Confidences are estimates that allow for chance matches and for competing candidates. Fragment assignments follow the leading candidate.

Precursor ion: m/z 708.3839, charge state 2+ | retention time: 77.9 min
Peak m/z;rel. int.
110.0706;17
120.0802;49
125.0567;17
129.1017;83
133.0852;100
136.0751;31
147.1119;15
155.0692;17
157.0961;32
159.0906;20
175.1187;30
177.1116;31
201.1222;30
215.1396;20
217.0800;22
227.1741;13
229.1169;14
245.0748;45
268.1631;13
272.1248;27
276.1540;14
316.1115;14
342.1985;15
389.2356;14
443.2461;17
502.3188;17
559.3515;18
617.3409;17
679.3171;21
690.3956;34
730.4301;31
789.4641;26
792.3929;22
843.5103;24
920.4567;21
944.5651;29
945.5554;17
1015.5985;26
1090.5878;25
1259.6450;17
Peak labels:
ion	m/z
a2	129.1017
y1	147.1119
b2	157.0961
b3	272.1248
y2	276.1540
DEA internal	316.1115
IID internal	342.1985
y3	389.2356
TIID internal	443.2461
y4	502.3188
y5	617.3409
y6	730.4301
y7	843.5103
y8	944.5651
y9	1015.5985
y11	1259.6450
First choice: GVDEATIIDILT[Formyl]K
Assignment confidence: 0.90
Mods: formylation on T12
Molecular formula: C62H106N14O23
Intensity explained: 38%
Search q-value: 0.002
Neutral mass: 1414.753 Da
Order not fixed by the main ion series: G1-V2

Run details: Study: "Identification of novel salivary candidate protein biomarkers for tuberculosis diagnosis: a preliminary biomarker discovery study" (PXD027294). The sample originates from Homo sapiens. Conditions of this sample: material: saliva. Digested with trypsin. Instrument: Q Exactive (fragmentation by HCD).